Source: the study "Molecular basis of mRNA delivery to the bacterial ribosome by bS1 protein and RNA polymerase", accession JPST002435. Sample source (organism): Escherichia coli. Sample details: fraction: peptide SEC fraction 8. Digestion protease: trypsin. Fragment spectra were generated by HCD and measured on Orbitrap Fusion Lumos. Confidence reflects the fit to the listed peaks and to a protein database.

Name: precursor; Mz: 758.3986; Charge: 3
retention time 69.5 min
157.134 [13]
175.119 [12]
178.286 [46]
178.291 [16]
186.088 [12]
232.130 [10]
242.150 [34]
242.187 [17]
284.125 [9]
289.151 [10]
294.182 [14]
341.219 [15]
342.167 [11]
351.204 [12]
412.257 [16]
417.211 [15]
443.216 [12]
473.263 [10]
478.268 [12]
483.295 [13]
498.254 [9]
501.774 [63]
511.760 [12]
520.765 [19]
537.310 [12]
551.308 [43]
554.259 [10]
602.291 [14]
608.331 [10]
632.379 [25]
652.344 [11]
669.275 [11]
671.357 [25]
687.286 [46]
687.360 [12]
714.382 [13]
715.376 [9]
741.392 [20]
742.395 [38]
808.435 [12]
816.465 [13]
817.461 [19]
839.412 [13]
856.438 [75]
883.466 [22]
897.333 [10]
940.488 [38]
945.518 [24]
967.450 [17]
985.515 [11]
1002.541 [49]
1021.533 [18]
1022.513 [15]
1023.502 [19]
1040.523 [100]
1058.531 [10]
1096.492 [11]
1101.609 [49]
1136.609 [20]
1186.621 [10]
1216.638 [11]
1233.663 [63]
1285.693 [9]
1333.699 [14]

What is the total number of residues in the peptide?
24 residues in total.

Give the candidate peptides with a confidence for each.
LQVAAGMANPSPPVGPALGQQGVN (firm, 99%)

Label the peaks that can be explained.
186.088 (internal-AN), 232.130 (y(2)), 242.150 (b(2)), 289.151 (y(3)), 294.182 (internal-PPV), 341.219 (b(3)), 351.204 (internal-PPVG), 412.257 (b(4)), 417.211 (y(4)), 478.268 (internal-PSPPV), 483.295 (b(5)), 602.291 (y(6)), 671.357 (b(7)), 715.376 (y(7)), 742.395 (b(8)), 839.412 (b(9)-NH3), 856.438 (b(9)), 883.466 (y(9)), 940.488 (y(10)), 1022.513 (b(11)-H2O), 1023.502 (b(11)-NH3), 1040.523 (b(11)), 1136.609 (y(12)), 1233.663 (y(13)), 1333.699 (b(14))

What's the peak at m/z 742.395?
Identity of m/z 742.395: b(8) - the first 8 residues (LQVAAGMA), charge 1+.

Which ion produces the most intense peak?
At m/z 1040.523 the ion is b(11), which denotes the first 11 residues (LQVAAGMANPS), charge 1+.

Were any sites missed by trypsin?
Zero.